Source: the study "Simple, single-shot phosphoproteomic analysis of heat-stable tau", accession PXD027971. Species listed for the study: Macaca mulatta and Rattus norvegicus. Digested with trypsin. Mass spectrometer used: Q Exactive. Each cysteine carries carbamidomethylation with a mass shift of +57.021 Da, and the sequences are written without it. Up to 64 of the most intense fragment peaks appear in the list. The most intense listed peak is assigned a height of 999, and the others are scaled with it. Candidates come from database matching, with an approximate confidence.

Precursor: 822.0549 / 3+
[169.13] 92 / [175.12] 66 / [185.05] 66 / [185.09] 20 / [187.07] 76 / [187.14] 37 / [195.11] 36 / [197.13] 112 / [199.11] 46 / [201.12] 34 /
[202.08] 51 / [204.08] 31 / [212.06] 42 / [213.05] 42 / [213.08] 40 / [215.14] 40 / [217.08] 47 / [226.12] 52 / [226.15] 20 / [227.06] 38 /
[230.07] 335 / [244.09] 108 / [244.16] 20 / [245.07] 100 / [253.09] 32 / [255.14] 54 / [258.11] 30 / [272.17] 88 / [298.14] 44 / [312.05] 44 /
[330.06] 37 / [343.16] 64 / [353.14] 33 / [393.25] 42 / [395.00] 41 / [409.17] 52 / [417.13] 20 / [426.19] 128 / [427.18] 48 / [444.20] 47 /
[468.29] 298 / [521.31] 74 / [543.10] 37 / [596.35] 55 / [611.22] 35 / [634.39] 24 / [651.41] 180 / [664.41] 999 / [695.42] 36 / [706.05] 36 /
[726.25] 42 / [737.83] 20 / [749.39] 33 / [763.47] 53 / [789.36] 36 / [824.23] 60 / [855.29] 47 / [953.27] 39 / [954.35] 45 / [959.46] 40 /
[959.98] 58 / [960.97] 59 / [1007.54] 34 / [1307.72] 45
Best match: LKQLS[Phospho]VPAS[Phospho]DEEDEVPVPVPR, 90%
Mods: phosphorylation on S5 and phosphorylation on S9
Elemental formula: C101H168N26O41P2
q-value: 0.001
Protein: ATP-binding cassette sub-family F member 1 (Abcf1, Q6MG08)
Annotated peaks: 664.41 = y6, 468.29 = y4, 651.41 = b6-H3PO4, 272.17 = y2, 175.12 = y1, 255.14 = y2-NH3, 763.47 = y7, 393.25 = VPVP internal, 1007.54 = y9, 749.39 = b6, 737.83 = b13-H3PO4²⁺